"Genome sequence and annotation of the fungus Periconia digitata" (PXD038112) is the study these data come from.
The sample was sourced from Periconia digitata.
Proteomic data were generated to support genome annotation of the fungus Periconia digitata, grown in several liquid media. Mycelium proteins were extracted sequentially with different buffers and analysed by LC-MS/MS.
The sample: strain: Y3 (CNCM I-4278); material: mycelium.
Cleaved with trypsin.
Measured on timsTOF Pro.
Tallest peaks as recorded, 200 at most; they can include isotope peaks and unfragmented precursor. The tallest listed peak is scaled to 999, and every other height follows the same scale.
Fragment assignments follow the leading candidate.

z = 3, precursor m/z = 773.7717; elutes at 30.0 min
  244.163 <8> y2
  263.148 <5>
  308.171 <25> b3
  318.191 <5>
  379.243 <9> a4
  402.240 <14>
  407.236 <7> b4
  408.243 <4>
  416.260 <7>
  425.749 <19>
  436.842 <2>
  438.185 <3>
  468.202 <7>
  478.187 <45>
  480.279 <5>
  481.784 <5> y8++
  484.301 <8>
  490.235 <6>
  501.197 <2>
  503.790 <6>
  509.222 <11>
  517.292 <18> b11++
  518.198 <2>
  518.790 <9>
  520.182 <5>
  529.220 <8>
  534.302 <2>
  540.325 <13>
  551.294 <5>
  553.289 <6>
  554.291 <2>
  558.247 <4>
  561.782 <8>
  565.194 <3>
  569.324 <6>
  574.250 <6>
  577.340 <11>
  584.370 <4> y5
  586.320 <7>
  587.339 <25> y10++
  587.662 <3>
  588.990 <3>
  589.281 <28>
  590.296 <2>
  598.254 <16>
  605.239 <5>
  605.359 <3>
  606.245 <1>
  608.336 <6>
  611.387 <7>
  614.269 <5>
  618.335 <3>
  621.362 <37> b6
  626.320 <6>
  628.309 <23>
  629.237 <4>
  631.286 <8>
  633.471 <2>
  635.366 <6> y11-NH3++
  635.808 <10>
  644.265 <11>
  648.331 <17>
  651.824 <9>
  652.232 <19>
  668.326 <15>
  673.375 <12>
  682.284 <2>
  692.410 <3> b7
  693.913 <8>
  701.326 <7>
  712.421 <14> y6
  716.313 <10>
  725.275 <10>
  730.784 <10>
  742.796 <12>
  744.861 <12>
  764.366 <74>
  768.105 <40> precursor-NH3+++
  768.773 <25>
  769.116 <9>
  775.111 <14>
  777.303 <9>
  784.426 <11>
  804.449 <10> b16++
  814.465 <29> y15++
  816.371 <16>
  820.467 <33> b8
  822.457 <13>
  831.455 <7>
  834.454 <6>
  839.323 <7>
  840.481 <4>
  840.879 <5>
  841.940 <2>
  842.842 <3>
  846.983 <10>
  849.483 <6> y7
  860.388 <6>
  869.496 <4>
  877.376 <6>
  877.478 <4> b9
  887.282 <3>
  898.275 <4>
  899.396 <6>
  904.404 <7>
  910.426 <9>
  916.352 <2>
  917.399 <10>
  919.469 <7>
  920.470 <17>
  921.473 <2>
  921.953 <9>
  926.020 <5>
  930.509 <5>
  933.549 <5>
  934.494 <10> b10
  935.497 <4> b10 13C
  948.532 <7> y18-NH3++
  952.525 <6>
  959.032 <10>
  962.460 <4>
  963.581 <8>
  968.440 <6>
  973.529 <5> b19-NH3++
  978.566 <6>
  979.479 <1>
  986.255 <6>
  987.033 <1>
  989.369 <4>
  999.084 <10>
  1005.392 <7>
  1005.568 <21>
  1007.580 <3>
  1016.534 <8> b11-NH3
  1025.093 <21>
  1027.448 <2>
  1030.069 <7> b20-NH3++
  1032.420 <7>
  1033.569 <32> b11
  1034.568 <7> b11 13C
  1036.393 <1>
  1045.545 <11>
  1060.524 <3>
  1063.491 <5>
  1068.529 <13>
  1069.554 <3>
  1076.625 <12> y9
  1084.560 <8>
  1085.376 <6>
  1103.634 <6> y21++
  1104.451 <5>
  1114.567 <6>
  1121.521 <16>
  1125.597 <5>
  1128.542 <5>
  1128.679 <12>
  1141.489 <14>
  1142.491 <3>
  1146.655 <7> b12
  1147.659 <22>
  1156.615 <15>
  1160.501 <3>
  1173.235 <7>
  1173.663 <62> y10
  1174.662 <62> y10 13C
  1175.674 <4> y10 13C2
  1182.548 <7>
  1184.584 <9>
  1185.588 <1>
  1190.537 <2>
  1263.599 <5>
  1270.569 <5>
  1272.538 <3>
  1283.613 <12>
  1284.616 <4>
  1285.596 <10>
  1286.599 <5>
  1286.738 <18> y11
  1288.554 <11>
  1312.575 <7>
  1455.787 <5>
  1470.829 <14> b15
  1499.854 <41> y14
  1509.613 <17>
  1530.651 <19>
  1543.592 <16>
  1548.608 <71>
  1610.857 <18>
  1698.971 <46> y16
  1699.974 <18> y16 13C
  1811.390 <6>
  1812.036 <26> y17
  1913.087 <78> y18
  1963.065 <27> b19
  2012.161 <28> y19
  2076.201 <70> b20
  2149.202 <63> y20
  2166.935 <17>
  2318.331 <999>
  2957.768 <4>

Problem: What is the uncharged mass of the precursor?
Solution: A neutral mass of 2318.293 Da follows from (m/z − 1.00728) × 3.

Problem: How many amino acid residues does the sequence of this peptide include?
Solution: 22 residues long.

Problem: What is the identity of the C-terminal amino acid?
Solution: Lysine, i.e. K.

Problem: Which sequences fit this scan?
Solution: LGHVTIAQGGVLPNIHQNLLPK
Match confidence: almost certain
Not ruled out: none found

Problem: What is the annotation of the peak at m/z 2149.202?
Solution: m/z 2149.202, ion y20, the last 20 residues (HVTIAQGGVLPNIHQNLLPK), charge 1+.

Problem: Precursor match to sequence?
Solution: Computed m/z 773.7814, giving -12.5 ppm error.